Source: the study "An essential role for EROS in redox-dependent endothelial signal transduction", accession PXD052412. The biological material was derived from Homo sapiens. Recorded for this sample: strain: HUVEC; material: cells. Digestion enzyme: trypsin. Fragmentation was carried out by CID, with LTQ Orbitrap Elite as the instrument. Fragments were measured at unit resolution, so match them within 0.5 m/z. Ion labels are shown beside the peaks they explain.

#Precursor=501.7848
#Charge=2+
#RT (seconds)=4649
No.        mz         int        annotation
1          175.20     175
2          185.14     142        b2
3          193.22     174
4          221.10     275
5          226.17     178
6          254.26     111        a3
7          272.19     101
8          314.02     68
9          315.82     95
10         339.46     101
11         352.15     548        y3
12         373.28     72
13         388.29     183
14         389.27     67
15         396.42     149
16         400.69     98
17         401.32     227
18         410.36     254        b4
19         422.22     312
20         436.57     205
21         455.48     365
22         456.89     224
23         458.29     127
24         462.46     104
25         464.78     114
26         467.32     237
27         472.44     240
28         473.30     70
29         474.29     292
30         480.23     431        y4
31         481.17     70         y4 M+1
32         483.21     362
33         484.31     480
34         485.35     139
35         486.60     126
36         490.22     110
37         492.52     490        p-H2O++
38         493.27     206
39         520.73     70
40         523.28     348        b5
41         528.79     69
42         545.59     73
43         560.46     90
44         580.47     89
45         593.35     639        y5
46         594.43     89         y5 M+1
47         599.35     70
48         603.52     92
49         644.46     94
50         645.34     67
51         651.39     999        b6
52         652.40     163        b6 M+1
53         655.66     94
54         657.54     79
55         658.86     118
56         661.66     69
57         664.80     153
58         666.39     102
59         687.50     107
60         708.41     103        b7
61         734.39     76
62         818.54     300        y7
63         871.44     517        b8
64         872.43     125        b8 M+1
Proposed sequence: AIPQLQGYL [very high]
Calculated monoisotopic mass: 1001.5546 Da
Mass error: +0.5 ppm
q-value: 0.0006
Protein match: Large ribosomal subunit protein eL6 (RPL6, Q02878)
Organism: Homo sapiens
Order not fixed by the main ion series: A1-I2, P3-Q4